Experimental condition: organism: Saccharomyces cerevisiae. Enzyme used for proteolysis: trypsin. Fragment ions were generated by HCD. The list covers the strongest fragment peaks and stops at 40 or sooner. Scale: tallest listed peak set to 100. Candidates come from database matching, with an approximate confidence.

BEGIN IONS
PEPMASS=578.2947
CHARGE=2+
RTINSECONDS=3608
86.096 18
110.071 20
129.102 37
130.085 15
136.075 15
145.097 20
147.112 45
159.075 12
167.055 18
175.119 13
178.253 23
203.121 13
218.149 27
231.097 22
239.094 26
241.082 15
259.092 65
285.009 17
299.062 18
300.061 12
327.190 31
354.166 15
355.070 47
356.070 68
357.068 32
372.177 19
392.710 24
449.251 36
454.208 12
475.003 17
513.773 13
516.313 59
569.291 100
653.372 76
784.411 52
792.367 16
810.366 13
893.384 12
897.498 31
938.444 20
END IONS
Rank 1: EEIMHGLQAK
Posterior probability: 0.99
PTMs: none
Molecular formula: C49H82N14O16S
Mass error: -0.5 ppm
Cleavages seen: 7 of 9
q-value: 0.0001
Measured neutral mass: 1154.575 Da
Residues the ladder does not order: G6-Q8
Assignments: 147.112 = y1, 218.149 = y2, 516.313 = y5, 653.372 = y6, 327.190 = y6++, 784.411 = y7, 392.710 = y7++, 897.498 = y8, 449.251 = y8++, 513.773 = y9++, 259.092 = b2, 372.177 = b3, 938.444 = b8, 129.102 = y1-H2O, 130.085 = y1-NH3, 241.082 = b2-H2O, 354.166 = b3-H2O, 792.367 = b7-H2O, 231.097 = a2, 569.291 = precursor-H2O++, 86.096 = imm. L/I, 110.071 = imm. H